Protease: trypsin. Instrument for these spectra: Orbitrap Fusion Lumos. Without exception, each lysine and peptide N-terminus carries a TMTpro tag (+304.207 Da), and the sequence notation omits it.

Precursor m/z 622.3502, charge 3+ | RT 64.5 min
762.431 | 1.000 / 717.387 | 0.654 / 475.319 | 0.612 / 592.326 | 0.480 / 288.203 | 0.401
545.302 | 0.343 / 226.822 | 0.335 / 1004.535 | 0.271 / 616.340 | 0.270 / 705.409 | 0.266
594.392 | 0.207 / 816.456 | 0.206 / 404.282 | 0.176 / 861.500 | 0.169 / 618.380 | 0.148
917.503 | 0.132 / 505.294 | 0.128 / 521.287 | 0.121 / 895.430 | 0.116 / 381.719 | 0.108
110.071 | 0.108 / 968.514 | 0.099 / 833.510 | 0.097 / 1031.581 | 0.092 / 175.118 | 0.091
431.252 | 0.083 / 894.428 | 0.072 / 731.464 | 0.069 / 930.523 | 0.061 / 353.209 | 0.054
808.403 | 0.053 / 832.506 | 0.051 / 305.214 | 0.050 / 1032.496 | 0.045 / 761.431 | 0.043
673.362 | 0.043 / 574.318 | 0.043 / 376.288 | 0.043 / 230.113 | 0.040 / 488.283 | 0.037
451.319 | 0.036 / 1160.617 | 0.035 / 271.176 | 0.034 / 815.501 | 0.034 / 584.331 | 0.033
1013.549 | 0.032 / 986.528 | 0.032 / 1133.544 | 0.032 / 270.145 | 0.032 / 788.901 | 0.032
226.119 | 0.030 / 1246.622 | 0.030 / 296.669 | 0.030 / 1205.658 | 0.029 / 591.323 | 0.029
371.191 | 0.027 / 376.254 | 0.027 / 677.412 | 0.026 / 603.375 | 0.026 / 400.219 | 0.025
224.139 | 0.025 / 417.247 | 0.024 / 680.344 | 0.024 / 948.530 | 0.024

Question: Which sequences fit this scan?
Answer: SEALGVSTVTAGAELR
Posterior probability: 0.99

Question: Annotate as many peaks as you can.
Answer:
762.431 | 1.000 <b5> / 717.387 | 0.654 <y7> / 475.319 | 0.612 <unknown> / 592.326 | 0.480 <b3> / 288.203 | 0.401 <y2>
545.302 | 0.343 <y5> / 226.822 | 0.335 <unknown> / 1004.535 | 0.271 <y10> / 616.340 | 0.270 <y6> / 705.409 | 0.266 <b4>
594.392 | 0.207 <unknown> / 816.456 | 0.206 <y8> / 404.282 | 0.176 <unknown> / 861.500 | 0.169 <b6> / 618.380 | 0.148 <unknown>
917.503 | 0.132 <y9> / 505.294 | 0.128 <unknown> / 521.287 | 0.121 <b2> / 895.430 | 0.116 <unknown> / 381.719 | 0.108 <unknown>
110.071 | 0.108 <unknown> / 968.514 | 0.099 <unknown> / 833.510 | 0.097 <unknown> / 1031.581 | 0.092 <unknown> / 175.118 | 0.091 <y1>
431.252 | 0.083 <unknown> / 894.428 | 0.072 <unknown> / 731.464 | 0.069 <unknown> / 930.523 | 0.061 <b7-H2O> / 353.209 | 0.054 <unknown>
808.403 | 0.053 <unknown> / 832.506 | 0.051 <unknown> / 305.214 | 0.050 <tag ion> / 1032.496 | 0.045 <unknown> / 761.431 | 0.043 <unknown>
673.362 | 0.043 <unknown> / 574.318 | 0.043 <b3-H2O> / 376.288 | 0.043 <unknown> / 230.113 | 0.040 <int(TAG)> / 488.283 | 0.037 <y4>
451.319 | 0.036 <unknown> / 1160.617 | 0.035 <y12> / 271.176 | 0.034 <y2-NH3> / 815.501 | 0.034 <unknown> / 584.331 | 0.033 <unknown>
1013.549 | 0.032 <unknown> / 986.528 | 0.032 <y10-H2O> / 1133.544 | 0.032 <unknown> / 270.145 | 0.032 <unknown> / 788.901 | 0.032 <unknown>
226.119 | 0.030 <unknown> / 1246.622 | 0.030 <unknown> / 296.669 | 0.030 <unknown> / 1205.658 | 0.029 <unknown> / 591.323 | 0.029 <unknown>
371.191 | 0.027 <int(EALG)> / 376.254 | 0.027 <unknown> / 677.412 | 0.026 <a4> / 603.375 | 0.026 <unknown> / 400.219 | 0.025 <y3-NH3>
224.139 | 0.025 <unknown> / 417.247 | 0.024 <y3> / 680.344 | 0.024 <unknown> / 948.530 | 0.024 <b7>
Probably mixed in: AEILTHSQFEDLR, charge 3, m/z 621.67; its peaks: b2 505.29, b3 618.38, b4 731.46, b5 832.51, y7 894.43